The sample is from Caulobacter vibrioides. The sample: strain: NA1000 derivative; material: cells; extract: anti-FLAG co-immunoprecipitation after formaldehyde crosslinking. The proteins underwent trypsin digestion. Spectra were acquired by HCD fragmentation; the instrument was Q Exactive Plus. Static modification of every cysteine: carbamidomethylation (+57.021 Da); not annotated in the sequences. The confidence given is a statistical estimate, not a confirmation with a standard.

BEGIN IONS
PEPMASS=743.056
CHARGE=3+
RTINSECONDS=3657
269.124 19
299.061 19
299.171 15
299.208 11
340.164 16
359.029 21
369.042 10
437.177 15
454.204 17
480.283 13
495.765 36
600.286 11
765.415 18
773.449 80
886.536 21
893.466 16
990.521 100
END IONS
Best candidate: VGGLACILPGNANPGAGLDAYVK
Chance of being right: 0.60
Could also be: -
Precursor neutral mass: 2226.146 Da
What each peak is:
269.124	int PGN
299.171	int GGLA
454.204	int PGNAN
480.283	y4+
495.765	y10++
765.415	y7+
893.466	y9+
990.521	y10+